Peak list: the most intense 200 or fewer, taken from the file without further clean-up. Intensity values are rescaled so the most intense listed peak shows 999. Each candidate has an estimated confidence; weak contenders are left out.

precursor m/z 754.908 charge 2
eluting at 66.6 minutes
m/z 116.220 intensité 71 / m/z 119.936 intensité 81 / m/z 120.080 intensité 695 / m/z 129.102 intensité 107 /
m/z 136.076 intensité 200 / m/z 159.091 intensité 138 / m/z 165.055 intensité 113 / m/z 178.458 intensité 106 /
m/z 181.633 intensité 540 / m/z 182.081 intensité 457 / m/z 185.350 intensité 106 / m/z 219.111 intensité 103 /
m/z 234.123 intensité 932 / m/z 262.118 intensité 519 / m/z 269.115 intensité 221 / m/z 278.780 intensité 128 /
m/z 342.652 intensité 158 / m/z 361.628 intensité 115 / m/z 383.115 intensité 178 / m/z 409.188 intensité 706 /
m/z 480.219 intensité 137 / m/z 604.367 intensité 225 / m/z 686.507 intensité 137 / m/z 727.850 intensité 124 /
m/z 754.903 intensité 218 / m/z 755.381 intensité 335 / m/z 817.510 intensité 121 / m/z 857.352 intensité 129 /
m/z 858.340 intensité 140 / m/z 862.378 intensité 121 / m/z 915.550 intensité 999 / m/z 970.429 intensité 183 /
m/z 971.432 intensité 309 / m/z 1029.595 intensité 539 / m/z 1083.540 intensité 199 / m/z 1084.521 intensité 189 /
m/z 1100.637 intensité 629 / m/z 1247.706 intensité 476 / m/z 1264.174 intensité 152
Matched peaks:
mz,ion
604.367,y5
915.550,y8
1029.595,y9
1100.637,y10
1247.706,y11
262.118,b2
409.188,b3
480.219,b4
129.102,y1-H2O
234.123,a2
219.111,internal FA
120.080,immonium F
Call: NFFANPTITVEKK 0.90
Theoretical neutral mass: 1507.8035 Da | Share of listed intensity explained: 55% | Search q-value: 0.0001 | Source protein: ATP synthase subunit delta, chloroplastic (ATPD, Q9SSS9) | Location: 90-102

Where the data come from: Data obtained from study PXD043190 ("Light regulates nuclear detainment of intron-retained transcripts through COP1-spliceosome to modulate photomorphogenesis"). The sample was taken from Arabidopsis thaliana. Recorded for this sample: genotype: DCS1 overexpression (YFP tag); treatment: immunoprecipitation bait DCS1 (YFP tag). Enzyme used for proteolysis: trypsin. These are HCD spectra acquired on Orbitrap Fusion.